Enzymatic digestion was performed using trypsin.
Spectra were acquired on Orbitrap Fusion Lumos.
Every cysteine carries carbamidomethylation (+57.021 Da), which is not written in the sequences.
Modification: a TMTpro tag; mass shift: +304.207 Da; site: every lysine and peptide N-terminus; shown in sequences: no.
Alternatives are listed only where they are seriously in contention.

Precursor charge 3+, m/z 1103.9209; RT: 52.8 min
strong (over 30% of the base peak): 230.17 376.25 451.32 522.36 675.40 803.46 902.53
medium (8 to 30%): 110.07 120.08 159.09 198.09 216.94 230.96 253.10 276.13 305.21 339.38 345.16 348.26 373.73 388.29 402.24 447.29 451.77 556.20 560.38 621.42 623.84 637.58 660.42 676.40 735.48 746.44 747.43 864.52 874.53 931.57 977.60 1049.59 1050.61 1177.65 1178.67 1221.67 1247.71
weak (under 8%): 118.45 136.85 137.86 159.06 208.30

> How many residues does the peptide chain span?
Number of residues: 25.

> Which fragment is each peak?
y(1) 451.32; y(2) 522.36; y(3) 621.42; y(4) 735.48; y(5) 864.52; y(6) 977.60; y(8) 1221.67; b(1) 376.25; b(2) 447.29; b(3) 560.38; b(4) 675.40; b(5) 746.44; b(6) 803.46; b(7) 902.53; b(8) 1049.59; b(9) 1177.65; a(1) 348.26; a(7) 874.53; DH internal 253.10; imm(H) 110.07; imm(F) 120.08; imm(W) 159.09; intact tag 305.21

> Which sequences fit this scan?
1) AALDAGVFQSVWVSTDHDEIENVAK - 0.99

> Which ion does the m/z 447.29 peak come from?
At m/z 447.29 the ion is b(2), which denotes the first 2 residues (AA), charge 1+.

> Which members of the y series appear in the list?
y1, y2, y3, y4, y5, y6 and y8.

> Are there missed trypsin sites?
Count: 0.